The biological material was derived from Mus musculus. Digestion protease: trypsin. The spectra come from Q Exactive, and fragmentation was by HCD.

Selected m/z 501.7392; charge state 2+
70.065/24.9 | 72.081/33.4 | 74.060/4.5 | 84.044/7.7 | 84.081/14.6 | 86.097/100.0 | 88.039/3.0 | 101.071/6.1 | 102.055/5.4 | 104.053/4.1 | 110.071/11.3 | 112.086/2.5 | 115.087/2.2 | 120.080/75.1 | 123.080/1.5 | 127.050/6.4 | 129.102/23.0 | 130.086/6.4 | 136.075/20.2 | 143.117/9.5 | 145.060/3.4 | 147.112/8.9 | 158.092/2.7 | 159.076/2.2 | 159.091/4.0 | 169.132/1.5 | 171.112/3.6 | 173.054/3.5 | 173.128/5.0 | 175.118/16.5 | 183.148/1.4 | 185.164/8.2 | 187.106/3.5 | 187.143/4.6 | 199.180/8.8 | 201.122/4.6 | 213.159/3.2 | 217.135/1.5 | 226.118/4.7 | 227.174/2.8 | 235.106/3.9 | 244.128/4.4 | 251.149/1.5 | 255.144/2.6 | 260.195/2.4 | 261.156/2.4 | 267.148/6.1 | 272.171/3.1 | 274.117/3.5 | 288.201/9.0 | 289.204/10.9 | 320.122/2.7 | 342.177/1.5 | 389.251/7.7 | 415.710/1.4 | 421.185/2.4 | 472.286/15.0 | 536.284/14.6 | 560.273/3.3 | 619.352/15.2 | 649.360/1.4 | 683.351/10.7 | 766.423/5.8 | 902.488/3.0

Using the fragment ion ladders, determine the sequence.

Neutral mass 1001.464 Da (precursor m/z 501.7392, 2+).

The y ladder begins at 19.018 (water plus a proton) and is read from the C-terminus:
y1 175.118: +156.100 = R
y2 288.201: +113.083 = L/I
y3 389.251: +101.050 = T
y4 536.284: +147.033 = M(+15.99)
y5 683.351: +147.067 = F
Last y ion to MH+: 319.12 = an open gap

From the N-terminus, the b series, with one proton (1.007) as its origin:
b2 173.054: +172.047 = perhaps D + G (order unknown)
b3 320.122: +147.068 = F

Partial sequence: [172.047 Da]FFM[Oxidation]TLR. L = Leu or Ile.

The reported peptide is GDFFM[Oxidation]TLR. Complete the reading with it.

- GD: calculated 172.048, observed 172.047
The peptide's calculated mass is 1001.464 Da.

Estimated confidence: 99%
Matched peaks:
  175.118 y1
  288.201 y2
  389.251 y3
  536.284 y4
  683.351 y5
  342.177 y5^2
  415.710 y6^2
  173.054 b2
  320.122 b3
  158.092 y1-NH3
  472.286 y4-CH4SO
  619.352 y5-CH4SO
  766.423 y6-CH4SO
  145.060 a2
  74.060 immonium T
  86.097 immonium L/I
  88.039 immonium D
  104.053 immonium M
  112.086 immonium R-NH3
  120.080 immonium F